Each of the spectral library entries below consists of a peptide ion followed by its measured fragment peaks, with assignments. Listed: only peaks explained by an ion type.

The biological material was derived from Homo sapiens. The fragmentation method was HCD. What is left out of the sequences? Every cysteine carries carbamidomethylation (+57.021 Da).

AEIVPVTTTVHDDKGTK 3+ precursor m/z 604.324
129.103; 3 [y1-H2O]
147.113; 1 [y1]
169.134; 15 [VP-CO internal]
173.092; 21 [a2]
185.165; 8 [IV-CO internal]
197.129; 12 [VP internal]
201.088; 42 [b2]
213.160; 3 [IV internal]
286.176; 7 [a3]
298.178; 6 [PVT internal]
305.182; 4 [y3]
314.172; 42 [b3]
385.246; 4 [a4]
413.240; 4 [b4]
433.280; 6 [y4]
500.269; 1 [PVTTT internal]
500.757; 1 [y9²⁺]
548.304; 3 [y5]
592.798; 3 [y11-H2O²⁺]
601.806; 15 [y11²⁺]
651.340; 5 [y12²⁺]
651.838; 5 [y12²⁺ iso1]
663.338; 6 [y6]
690.860; 12 [y13-H2O²⁺]
699.867; 100 [y13²⁺]
740.391; 1 [y14-H2O²⁺]
749.401; 18 [y14²⁺]
800.391; 15 [y7]
899.459; 7 [y8]
1000.507; 5 [y9]
1101.560; 8 [y10]
1202.598; 13 [y11]
1301.668; 1 [y12]
1398.725; 3 [y13]
Match confidence: almost certain

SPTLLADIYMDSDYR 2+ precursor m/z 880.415
157.097; 7 [a2]
175.119; 4 [y1]
181.096; 5 [PT-H2O internal]
185.092; 10 [b2]
199.108; 4 [PT internal]
268.128; 44 [b3-H2O]
286.138; 40 [b3]
312.190; 5 [PTL internal]
338.181; 71 [y2]
371.230; 8 [a4]
381.212; 51 [b4-H2O]
399.223; 48 [b4]
425.276; 5 [PTLL internal]
484.314; 7 [a5]
494.295; 20 [b5-H2O]
512.308; 40 [b5]
540.241; 24 [y4]
565.336; 10 [b6-H2O]
583.344; 6 [b6]
655.266; 9 [y5]
698.374; 23 [b7]
786.311; 21 [y6]
949.368; 78 [y7]
1062.448; 45 [y8]
1177.473; 64 [y9]
1248.514; 100 [y10]
1361.599; 55 [y11]
1474.698; 10 [y12]
Match confidence: almost certain

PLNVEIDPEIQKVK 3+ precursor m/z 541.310
101.071; 6 [imm Q]
102.055; 11 [imm E]
129.102; 100 [y1-H2O]
130.086; 15 [y1-NH3]
147.113; 24 [y1]
183.149; 36 [a2]
211.144; 24 [b2]
228.172; 4 [y2-H2O]
246.181; 5 [y2]
325.187; 33 [b3]
340.187; 4 [PEI internal]
342.130; 4 [DPE internal]
343.160; 10 [NVE internal]
371.191; 3 [EIQ internal]
374.275; 4 [y3]
396.261; 11 [a4]
412.255; 3 [y7-H2O²⁺]
421.262; 23 [y7²⁺]
424.255; 17 [b4]
468.245; 6 [PEIQ internal]
469.314; 6 [IQKV internal]
484.323; 4 [y4-H2O]
485.307; 5 [y4-NH3]
502.334; 6 [y4]
536.268; 4 [b5-NH3]
553.298; 27 [b5]
596.340; 3 [PEIQK internal]
615.418; 17 [y5]
649.352; 3 [b6-NH3]
744.457; 5 [y6]
781.404; 5 [b7]
841.516; 29 [y7]
Match confidence: almost certain